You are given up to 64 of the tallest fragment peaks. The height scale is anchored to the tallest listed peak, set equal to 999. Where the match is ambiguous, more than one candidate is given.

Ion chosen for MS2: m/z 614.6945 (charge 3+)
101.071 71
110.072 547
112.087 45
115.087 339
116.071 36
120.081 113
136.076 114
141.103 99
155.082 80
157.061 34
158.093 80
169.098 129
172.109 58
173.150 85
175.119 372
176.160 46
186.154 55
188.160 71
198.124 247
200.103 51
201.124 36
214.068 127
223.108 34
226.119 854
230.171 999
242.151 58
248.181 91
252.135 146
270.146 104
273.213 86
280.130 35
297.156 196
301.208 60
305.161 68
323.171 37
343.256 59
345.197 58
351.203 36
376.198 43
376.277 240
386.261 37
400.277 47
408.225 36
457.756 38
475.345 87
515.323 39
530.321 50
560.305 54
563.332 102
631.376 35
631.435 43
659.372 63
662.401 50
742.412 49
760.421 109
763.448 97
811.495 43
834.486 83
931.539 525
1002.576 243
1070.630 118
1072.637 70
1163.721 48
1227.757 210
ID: (tmt)-WGSVTHQSVGVVK(tmt) (90%)
PTMs: a TMT 6/10/11-plex tag on the N-terminus and a TMT 6/10/11-plex tag on K13
Elemental formula: C78[13C]8H138N20[15N]2O22
Monoisotopic mass: 1841.0565 Da
Explained intensity: 28%
Bond coverage: 6 of 12
Protein match: E3 ubiquitin-protein ligase HERC2 (HERC2, O95714)
Residues: 2658-2670
Species: Homo sapiens
Interpreted peaks: 230.171 [whole tag] | 110.072 [H immonium] | 376.277 [y1] | 760.421 [b5] | 475.345 [y2] | 101.071 [Q immonium] | 659.372 [b4] | 560.305 [b3] | 742.412 [b5-H2O] | 631.435 [y4] | 631.376 [a4]

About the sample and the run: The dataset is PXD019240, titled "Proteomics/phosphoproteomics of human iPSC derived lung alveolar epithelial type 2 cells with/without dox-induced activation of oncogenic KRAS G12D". Sample origin: Homo sapiens. Sample details: strain: iPSC line with NKX2-1 GFP and SFTPC tdTomato reporters; material: iPSC-derived alveolar epithelial type 2 cells; genotype: doxycycline-inducible KRAS G12D in AAVS1; extract: whole proteome; tmt mix: doxycycline vs vehicle. Peptides were generated by digestion with trypsin. The instrument was Q Exactive HF-X. These are deconvoluted peaks, so an ion of higher charge, the precursor included, can appear at its 1+ m/z.